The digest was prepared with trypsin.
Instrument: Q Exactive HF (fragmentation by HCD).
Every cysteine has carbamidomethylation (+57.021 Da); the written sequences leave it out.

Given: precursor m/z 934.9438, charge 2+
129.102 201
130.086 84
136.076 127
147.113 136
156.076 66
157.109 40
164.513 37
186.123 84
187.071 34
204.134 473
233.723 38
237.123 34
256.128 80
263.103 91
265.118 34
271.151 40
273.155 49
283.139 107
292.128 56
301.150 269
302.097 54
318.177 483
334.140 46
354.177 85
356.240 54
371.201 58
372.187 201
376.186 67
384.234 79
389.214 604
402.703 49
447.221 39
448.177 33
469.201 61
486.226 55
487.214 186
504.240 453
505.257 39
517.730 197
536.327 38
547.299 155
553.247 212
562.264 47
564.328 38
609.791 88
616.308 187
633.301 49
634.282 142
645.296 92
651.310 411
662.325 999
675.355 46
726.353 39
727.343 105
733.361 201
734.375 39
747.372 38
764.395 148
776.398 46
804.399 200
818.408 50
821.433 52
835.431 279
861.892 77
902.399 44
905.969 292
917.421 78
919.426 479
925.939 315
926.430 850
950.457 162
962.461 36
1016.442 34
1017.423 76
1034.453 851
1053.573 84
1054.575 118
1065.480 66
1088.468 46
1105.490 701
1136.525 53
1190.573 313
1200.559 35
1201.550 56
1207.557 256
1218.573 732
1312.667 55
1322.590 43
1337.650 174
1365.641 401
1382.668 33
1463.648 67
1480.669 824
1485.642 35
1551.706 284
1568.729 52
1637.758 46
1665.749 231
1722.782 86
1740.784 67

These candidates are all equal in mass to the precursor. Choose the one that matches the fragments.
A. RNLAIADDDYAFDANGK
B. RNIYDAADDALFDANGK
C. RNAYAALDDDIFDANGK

B, i.e. RNIYDAADDALFDANGK. Tally of matched b and y ions: 17 for A, 33 for B and 19 for C.

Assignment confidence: 0.99
Marked peaks:
m/z 129.102: y1-H2O
m/z 130.086: y1-NH3
m/z 136.076: immonium Y
m/z 147.113: y1
m/z 186.123: y2-H2O
m/z 187.071: int. DA
m/z 204.134: y2
m/z 263.103: int. FD
m/z 271.151: b2
m/z 301.150: y3-NH3
m/z 302.097: int. ADD
m/z 318.177: y3
m/z 334.140: int. FDA
m/z 356.240: a3
m/z 371.201: y4-H2O
m/z 372.187: y4-NH3
m/z 376.186: int. LFD
m/z 384.234: b3
m/z 389.214: y4
m/z 447.221: int. DALF
m/z 486.226: y5-H2O
m/z 487.214: y5-NH3
m/z 504.240: y5
m/z 517.730: b9 2+
m/z 547.299: b4
m/z 553.247: b10 2+
m/z 609.791: b11 2+
m/z 633.301: y6-H2O
m/z 634.282: y6-NH3
m/z 645.296: b5-NH3
m/z 651.310: y6
m/z 662.325: b5
m/z 733.361: b6
m/z 747.372: y7-NH3
m/z 764.395: y7
m/z 804.399: b7
m/z 818.408: y8-NH3
m/z 835.431: y8
m/z 861.892: b16 2+
m/z 902.399: b8-NH3
m/z 919.426: b8
m/z 925.939: parent-H2O 2+
m/z 926.430: parent-NH3 2+
m/z 950.457: y9
m/z 1016.442: b9-H2O
m/z 1017.423: b9-NH3
m/z 1034.453: b9
m/z 1065.480: y10
m/z 1088.468: b10-NH3
m/z 1105.490: b10
m/z 1136.525: y11
m/z 1190.573: a11
m/z 1200.559: b11-H2O
m/z 1201.550: b11-NH3
m/z 1207.557: y12
m/z 1218.573: b11
m/z 1322.590: y13
m/z 1337.650: a12
m/z 1365.641: b12
m/z 1463.648: b13-NH3
m/z 1480.669: b13
m/z 1485.642: y14
m/z 1551.706: b14
m/z 1637.758: a15
m/z 1665.749: b15
m/z 1722.782: b16